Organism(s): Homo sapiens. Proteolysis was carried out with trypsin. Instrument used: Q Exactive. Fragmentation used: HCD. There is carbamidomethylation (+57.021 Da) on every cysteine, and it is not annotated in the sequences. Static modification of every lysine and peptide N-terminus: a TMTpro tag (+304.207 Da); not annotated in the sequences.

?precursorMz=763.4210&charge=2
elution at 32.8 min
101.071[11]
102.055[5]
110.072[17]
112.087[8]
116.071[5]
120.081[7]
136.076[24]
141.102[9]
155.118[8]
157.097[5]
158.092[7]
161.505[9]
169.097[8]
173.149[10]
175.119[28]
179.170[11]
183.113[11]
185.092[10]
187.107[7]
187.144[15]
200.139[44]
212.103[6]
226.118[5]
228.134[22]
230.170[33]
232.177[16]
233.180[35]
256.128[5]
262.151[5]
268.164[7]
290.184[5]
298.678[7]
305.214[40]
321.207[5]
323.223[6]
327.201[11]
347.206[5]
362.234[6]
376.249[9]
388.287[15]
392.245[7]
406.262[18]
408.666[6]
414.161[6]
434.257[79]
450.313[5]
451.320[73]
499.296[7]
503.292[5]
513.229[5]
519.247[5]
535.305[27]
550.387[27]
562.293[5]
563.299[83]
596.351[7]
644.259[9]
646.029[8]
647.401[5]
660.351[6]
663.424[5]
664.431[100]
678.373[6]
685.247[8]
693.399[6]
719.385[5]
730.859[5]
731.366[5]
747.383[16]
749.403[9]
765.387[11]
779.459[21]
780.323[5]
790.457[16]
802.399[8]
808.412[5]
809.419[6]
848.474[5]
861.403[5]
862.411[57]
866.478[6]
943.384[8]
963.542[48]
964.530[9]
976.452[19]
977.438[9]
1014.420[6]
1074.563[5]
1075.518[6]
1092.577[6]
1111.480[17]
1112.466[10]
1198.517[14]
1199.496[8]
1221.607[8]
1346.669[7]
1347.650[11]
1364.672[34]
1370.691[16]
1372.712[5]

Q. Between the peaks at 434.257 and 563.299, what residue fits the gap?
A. The match is glutamate (E): gap 129.042, residue mass 129.043.

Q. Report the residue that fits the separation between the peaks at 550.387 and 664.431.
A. The spacing comes out at 114.044. That corresponds to asparagine (N), residue mass 114.043.

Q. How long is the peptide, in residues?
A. 8 residues long.

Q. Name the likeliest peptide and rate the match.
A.
- EEPSN(+0.98)NVK (prob. 99%)

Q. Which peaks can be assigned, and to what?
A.
451.320 y1
550.387 y2
664.431 y3
779.459 y4
963.542 y6
1092.577 y7
434.257 b1
563.299 b2
660.351 b3
747.383 b4
862.411 b5
976.452 b6
1075.518 b7
647.401 y3-NH3
848.474 y5-H2O
406.262 a1
535.305 a2
719.385 a4
157.097 internal PS-CO
185.092 internal PS
414.161 internal PSN(+0.98)N
513.229 internal PSN(+0.98)NV
102.055 E immonium
305.214 cleaved tag

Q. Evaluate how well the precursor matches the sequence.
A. Error -0.4 ppm vs. calculated m/z 763.4213.

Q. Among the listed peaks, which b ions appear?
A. b1, b2, b3, b4, b5, b6 and b7.

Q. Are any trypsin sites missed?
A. None present.